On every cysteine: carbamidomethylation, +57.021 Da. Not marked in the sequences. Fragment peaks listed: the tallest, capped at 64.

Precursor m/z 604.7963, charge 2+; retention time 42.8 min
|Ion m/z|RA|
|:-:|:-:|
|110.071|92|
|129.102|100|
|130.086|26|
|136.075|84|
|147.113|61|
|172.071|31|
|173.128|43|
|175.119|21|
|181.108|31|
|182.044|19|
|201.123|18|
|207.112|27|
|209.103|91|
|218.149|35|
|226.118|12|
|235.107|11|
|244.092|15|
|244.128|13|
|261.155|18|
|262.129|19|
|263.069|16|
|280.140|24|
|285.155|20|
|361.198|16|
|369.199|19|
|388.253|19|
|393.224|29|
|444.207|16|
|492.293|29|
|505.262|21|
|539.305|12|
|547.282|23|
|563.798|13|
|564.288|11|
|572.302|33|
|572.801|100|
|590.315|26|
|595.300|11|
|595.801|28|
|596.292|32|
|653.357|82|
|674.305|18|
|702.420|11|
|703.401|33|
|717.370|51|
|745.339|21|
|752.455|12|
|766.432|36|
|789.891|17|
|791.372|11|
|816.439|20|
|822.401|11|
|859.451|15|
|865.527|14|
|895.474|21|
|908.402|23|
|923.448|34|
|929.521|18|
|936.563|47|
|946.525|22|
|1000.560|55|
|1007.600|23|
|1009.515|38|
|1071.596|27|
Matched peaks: y(1) at 147.113; y(2) at 218.149; y(4) at 388.253; y(6) at 590.315; y(7) at 703.401; y(9) at 946.525; y(10)(2+) at 547.282; b(2) at 263.069; y(1)-18 at 129.102; y(1)-17 at 130.086; y(2)-17 at 201.123; y(6)-18 at 572.302
Assignment: DM[+15.9949]DKLSN[+0.9840]GLAK
Probability: 0.98
Modified residues: oxidation on M2 and deamidation on N7
Chemical formula: C49H85N13O20S
Calculated mass: 1207.5755 Da
Share of listed intensity explained: 21%
Bonds covered: 7 of 10
Neutral mass: 1207.578 Da

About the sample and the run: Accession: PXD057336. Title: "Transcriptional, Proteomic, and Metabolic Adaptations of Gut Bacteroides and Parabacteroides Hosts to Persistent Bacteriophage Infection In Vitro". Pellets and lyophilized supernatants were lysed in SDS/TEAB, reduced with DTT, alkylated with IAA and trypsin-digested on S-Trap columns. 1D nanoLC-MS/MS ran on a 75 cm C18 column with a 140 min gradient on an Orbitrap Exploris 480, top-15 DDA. Protein digestion was performed with trypsin. Acquisition details: instrument Orbitrap Exploris 480, fragmentation HCD.